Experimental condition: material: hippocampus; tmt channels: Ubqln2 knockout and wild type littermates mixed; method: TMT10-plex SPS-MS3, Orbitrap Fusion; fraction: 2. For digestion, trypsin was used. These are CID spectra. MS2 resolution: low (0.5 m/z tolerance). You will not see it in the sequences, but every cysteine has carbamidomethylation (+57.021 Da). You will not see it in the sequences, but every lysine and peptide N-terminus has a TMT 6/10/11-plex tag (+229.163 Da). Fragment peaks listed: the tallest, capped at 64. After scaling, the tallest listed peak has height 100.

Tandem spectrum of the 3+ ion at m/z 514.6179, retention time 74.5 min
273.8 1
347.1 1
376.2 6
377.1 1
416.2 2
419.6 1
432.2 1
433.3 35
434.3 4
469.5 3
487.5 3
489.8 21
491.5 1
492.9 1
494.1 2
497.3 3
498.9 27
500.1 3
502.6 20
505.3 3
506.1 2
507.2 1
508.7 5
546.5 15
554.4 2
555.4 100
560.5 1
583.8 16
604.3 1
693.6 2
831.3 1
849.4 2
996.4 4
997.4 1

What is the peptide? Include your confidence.
GDQMSTFLGK
Estimated probability: 0.99

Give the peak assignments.
555.4 [b8++] | 433.3 [y2+] | 498.9 [b7++] | 489.8 [b7-H2O++] | 583.8 [b9++] | 546.5 [y3+ or b8-H2O++] | 376.2 [y1+] | 508.7 [precursor-H2O+++] | 996.4 [b7+] | 434.3 [y2+ 13C] | 849.4 [b6+] | 693.6 [y4+] | 997.4 [b7+ 13C] | 377.1 [y1+ 13C]

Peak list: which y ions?
y1, y2 and y4.

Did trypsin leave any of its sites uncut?
The peptide contains none.

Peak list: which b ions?
b6, b7, b8 and b9.

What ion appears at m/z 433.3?
Ion: y2+. m/z: 433.3. Corresponds to the last 2 residues (GK), charge 1+.